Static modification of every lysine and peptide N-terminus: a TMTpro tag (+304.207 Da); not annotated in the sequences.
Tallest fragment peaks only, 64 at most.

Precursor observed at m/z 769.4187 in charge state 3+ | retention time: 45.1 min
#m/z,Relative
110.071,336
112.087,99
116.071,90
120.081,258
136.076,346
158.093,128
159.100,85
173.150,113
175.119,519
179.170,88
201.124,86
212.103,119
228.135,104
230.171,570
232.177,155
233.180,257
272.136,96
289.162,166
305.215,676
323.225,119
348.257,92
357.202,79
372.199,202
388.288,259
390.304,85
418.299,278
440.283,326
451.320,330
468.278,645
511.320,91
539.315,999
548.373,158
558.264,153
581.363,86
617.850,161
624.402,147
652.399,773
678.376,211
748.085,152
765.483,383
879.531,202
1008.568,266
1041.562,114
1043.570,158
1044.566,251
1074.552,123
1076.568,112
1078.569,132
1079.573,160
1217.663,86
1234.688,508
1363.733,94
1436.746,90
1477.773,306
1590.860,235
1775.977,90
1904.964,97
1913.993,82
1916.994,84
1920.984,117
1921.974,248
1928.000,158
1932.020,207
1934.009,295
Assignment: YAILNEPFKGEM(ox)NR (99%)
PTMs: oxidation on M12; Calculated monoisotopic mass: 2305.2386 Da; Mass error: -1.9 ppm; Share of listed intensity explained: 55%; From protein: Chromodomain-helicase-DNA-binding protein 4 (CHD4, Q14839); Protein positions: 1758-1771; Species: Homo sapiens; Observed mass: 2305.234 Da
Ions assigned:
* 112.087 = immonium R-NH3
* 120.081 = immonium F
* 136.076 = immonium Y
* 158.093 = y_1-NH3
* 175.119 = y_1
* 228.135 = internal LN
* 272.136 = y_2-NH3
* 289.162 = y_2
* 305.215 = intact tag
* 372.199 = y_3-CH4SO
* 440.283 = a_1
* 468.278 = b_1
* 511.320 = a_2
* 539.315 = b_2
* 558.264 = y_5-CH4SO
* 624.402 = a_3
* 652.399 = b_3
* 748.085 = precursor-CH4SO^3
* 765.483 = b_4
* 879.531 = b_5
* 1008.568 = b_6
* 1234.688 = b_8-H2O
* 1363.733 = y_9-CH4SO
* 1477.773 = y_10-CH4SO
* 1590.860 = y_11-CH4SO

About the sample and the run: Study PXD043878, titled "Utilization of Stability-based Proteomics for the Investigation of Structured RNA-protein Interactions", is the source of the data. Material from Homo sapiens was analysed. Sample details: strain: LNCaP; material: nuclear lysate. Protease used: trypsin. Data were collected with HCD fragmentation on Orbitrap Exploris 480.